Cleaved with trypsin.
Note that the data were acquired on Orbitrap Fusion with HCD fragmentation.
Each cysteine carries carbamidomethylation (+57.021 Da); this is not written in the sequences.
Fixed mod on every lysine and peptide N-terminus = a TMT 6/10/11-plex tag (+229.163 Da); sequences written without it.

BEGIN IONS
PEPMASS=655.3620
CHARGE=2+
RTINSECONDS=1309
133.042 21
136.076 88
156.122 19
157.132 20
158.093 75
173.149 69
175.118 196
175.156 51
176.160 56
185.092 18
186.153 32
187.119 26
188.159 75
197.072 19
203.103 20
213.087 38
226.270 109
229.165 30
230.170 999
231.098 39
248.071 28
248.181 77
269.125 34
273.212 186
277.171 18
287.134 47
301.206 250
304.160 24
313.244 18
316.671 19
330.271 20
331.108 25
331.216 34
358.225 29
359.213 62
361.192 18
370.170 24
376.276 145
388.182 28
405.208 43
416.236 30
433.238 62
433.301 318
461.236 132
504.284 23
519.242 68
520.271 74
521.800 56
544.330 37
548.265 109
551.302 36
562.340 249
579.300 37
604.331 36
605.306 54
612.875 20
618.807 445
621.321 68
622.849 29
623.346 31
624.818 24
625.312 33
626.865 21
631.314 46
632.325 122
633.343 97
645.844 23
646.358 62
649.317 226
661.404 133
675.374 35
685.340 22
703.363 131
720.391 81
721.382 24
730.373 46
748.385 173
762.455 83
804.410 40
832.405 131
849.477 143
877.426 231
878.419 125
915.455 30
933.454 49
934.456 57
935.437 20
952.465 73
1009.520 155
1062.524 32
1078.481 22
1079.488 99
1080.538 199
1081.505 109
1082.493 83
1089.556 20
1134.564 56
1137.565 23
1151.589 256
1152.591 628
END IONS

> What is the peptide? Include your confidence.
1. ACSTVEGK, very strong

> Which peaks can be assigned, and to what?
133.04	Imm-C(cam)
230.17	whole tag
273.21	a1
301.21	b1
376.28	y1
416.24	y6-H2O++
433.24	a2
433.30	y2
461.24	b2
520.27	a3
544.33	y3-H2O
548.27	b3
562.34	y3
621.32	a4
631.31	b4-H2O
646.36	precursor-H2O++
649.32	b4
661.40	y4
720.39	a5
730.37	b5-H2O
748.39	b5
762.46	y5
849.48	y6
877.43	b6
934.46	b7
1009.52	y7

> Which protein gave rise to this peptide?
BRCA1-A complex subunit RAP80 (UIMC1, Q96RL1), residues 600 to 607.

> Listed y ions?
y1, y2, y3, y4, y5, y6 and y7.

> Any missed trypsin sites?
Missed sites: 0.

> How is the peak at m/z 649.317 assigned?
What appears at m/z 649.317 is b4, namely the first 4 residues (ACST), charge 1+.